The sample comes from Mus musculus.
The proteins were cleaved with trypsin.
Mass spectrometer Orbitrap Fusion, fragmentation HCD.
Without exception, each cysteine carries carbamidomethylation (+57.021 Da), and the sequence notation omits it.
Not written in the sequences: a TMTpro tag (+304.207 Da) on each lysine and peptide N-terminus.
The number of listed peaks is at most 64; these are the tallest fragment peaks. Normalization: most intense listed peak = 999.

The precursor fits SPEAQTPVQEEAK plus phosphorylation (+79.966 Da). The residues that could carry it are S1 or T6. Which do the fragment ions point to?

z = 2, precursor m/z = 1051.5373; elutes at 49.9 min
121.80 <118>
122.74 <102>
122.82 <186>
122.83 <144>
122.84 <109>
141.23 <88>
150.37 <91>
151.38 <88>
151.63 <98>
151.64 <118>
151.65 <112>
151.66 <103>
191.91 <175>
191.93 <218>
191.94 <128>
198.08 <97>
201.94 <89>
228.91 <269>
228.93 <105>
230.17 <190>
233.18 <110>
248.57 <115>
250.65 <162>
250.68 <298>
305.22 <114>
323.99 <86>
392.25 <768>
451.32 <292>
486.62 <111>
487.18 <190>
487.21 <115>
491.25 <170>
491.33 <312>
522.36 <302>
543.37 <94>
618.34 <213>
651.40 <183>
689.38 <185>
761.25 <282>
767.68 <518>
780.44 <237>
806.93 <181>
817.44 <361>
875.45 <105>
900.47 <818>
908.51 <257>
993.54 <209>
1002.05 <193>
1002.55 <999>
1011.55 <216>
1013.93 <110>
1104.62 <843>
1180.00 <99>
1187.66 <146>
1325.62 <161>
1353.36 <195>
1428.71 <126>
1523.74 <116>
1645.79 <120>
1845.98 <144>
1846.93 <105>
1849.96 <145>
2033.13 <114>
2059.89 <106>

The site is T6, that is, SPEAQT[Phospho]PVQEEAK. The signal assigned to b1 at 392.25, b3 at 618.34 and b5 at 817.44 is compatible with T6 and not with S1.

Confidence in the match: very high
Peak annotations: 305.22 is intact tag | 392.25 is b1 | 451.32 is y1 | 522.36 is y2 | 618.34 is b3 | 651.40 is y3 | 689.38 is b4 | 780.44 is y4 | 806.93 is y12-H3PO4^2 | 817.44 is b5 | 900.47 is b6-H3PO4 | 908.51 is y5 | 1002.55 is prec-H3PO4^2 | 1104.62 is y7 | 1187.66 is y8-H3PO4